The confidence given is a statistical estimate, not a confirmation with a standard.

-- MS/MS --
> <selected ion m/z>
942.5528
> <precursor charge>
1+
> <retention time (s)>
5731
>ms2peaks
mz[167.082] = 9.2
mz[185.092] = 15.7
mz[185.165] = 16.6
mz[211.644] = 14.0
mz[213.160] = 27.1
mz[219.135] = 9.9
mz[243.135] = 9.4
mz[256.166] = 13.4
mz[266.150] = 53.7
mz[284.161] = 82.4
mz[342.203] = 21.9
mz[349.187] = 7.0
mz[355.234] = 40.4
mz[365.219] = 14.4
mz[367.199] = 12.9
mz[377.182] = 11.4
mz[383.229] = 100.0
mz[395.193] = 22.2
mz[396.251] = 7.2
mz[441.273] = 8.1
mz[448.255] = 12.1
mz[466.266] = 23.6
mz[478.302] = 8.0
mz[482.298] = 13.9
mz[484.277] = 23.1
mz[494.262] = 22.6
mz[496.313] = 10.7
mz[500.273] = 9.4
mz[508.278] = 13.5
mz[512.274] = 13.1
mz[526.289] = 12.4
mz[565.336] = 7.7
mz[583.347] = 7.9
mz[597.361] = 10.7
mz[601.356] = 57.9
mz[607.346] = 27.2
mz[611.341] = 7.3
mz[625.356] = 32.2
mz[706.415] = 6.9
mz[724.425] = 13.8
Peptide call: VLEPSVVTV - 99%
Modifications: none
Cleavages seen: 5 of 8
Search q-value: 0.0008
Species: Homo sapiens
Precursor neutral mass: 941.546 Da
Peaks accounted for: y2 219.135, y6 601.356, b2 213.160, b3 342.203, b5 526.289, b6 625.356, b7 724.425, y6-18 583.347, b5-18 508.278, b6-18 607.346, b7-18 706.415, a2 185.165, a6 597.361, int PSV-18 266.150, int PSV 284.161, int PSVV 383.229, int PSVVT 484.277

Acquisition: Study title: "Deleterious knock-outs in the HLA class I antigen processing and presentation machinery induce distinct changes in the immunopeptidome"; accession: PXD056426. Organism of origin: Homo sapiens. Sample conditions: strain: HAP1; material: cultured cells; extract: HLA class I immunopeptides (W6/32 immunoprecipitation). No protease was used to prepare these peptides. The instrument was Q Exactive HF, and the fragmentation method was HCD.